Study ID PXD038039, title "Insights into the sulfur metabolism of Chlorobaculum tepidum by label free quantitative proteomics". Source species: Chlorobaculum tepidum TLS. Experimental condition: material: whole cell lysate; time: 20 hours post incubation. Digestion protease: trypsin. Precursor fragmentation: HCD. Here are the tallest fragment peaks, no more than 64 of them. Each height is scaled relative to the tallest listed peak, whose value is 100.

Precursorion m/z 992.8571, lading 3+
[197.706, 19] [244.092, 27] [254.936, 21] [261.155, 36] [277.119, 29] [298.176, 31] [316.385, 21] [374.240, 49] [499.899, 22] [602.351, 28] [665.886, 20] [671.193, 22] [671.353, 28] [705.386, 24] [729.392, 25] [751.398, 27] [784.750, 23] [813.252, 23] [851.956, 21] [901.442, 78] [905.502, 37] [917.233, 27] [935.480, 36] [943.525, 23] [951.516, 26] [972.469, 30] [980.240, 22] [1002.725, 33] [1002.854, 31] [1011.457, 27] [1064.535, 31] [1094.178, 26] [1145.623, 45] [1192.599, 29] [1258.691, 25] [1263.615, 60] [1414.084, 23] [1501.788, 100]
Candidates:
#1 TTLTLAGPKDFLAGDIVAQEGEFEVLNK (90%)
PTMs: none
Chemical formula: C134H214N32O44
Calculated mass: 2975.5492 Da
Error: +0.1 ppm
Share of listed intensity explained: 48%
Taxon: Chlorobaculum tepidum
Fragment ions:
| m/z | ion |
|---|---|
| 244.092 | int(AGD) |
| 261.155 | y2 |
| 277.119 | int(EF) |
| 298.176 | b3-H2O |
| 374.240 | y3 |
| 602.351 | y5 |
| 729.392 | y13-H2O++ |
| 751.398 | b15++ |
| 935.480 | y8 |
| 1064.535 | y9 |
| 1145.623 | b11 |
| 1192.599 | y10 |
| 1258.691 | b12 |
| 1263.615 | y11 |
| 1501.788 | b15 |